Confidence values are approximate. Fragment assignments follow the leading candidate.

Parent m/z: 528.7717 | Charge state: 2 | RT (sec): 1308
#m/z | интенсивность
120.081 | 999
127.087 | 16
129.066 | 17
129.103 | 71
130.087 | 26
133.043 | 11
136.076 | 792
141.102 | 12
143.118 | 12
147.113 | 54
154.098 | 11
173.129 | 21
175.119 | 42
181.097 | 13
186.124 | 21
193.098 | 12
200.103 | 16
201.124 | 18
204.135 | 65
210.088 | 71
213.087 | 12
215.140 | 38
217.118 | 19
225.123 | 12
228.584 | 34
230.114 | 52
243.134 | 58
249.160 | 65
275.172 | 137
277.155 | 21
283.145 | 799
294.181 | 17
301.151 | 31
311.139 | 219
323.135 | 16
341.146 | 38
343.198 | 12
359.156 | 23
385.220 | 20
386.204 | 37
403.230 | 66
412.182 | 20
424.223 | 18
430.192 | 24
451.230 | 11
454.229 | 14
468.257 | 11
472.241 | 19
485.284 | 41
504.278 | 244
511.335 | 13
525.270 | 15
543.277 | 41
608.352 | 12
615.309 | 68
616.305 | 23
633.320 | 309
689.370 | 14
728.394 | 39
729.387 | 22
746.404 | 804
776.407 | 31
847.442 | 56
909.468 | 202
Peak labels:
147.11  y1 +K
204.14  y2 +G
275.17  y3 +A
403.23  y4 +Q
504.28  y5 +T
633.32  y6 +E
746.40  y7 +L
909.47  y8 +Y
311.14  b2 +FY
424.22  b3 +L
129.10  y1-18
130.09  y1-17
186.12  y2-18
385.22  y4-18
386.20  y4-17
615.31  y6-18
728.39  y7-18
283.15  a2
129.07  AG internal
200.10  QA internal
215.14  LE-28 internal
225.12  LE-18 internal
230.11  TQ internal
243.13  LE internal
249.16  YL-28 internal
277.16  YL internal
301.15  TQA internal
341.15  ETQ-18 internal
359.16  ETQ internal
430.19  ETQA internal
472.24  LETQ internal
120.08  immonium F
136.08  immonium Y
Potential peptides:
* FYLETQAGK (prob. 99%)
Modifications: none
Elemental formula: C49H73N11O15
Monoisotopic mass: 1055.5288 Da
Explained intensity: 89%
Bond coverage: 8 of 8
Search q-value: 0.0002
Observed mass: 1055.529 Da

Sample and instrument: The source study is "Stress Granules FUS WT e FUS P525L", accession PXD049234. Sample from Homo sapiens. Experimental condition: material: stress granule immunoprecipitate; genotype: FUS wild type; treatment: anti-GFP pull-down (GFP-G3BP1); stress: sodium arsenite 0.5 mM. The digesting enzyme was trypsin. Instrument: Orbitrap Exploris 480 (fragmentation by HCD).